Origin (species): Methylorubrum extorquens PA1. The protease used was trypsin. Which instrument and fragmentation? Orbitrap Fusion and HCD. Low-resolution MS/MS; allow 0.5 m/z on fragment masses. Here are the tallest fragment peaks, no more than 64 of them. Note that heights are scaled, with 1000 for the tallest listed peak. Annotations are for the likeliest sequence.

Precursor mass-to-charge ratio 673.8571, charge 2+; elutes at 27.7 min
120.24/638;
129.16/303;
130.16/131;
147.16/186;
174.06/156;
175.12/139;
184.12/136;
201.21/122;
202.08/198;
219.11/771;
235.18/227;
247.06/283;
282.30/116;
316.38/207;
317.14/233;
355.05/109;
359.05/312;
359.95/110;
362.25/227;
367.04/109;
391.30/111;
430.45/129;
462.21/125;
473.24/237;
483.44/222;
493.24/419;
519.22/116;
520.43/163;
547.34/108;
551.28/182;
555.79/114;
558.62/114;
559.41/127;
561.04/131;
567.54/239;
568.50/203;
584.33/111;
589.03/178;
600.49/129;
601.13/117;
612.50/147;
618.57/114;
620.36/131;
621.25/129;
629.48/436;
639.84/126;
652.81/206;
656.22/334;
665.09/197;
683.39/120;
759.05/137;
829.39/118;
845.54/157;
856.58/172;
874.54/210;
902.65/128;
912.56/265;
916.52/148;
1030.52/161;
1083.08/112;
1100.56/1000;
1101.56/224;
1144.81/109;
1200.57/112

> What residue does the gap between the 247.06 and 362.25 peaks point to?
The gap amounts to 115.19; the matching residue is aspartate (D) at residue mass 115.03.

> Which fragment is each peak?
147.16 is y1+ +K | 629.48 is y6+ | 856.58 is y8+ +NI | 493.24 is y9++ +E | 1100.56 is y10+ +D | 600.49 is y11++ +V | 247.06 is b2+ +FV | 362.25 is b3+ +D | 874.54 is b7+ | 1200.57 is b11+ | 129.16 is y1-H2O+ | 201.21 is y2-NH3+ | 219.11 is a2+ | 473.24 is y5+ or b4-H2O+ | 665.09 is precursor-H2O++ | 1101.56 is y10+ M+1

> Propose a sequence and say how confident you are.
FVDENIRPASAK (firm)

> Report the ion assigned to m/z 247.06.
At m/z 247.06: b2+, corresponding to the first 2 residues (FV), charge 1+.

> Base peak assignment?
m/z 1100.56 = y10+; the last 10 residues (DENIRPASAK), charge 1+.

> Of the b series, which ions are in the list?
b2, b3, b7 and b11.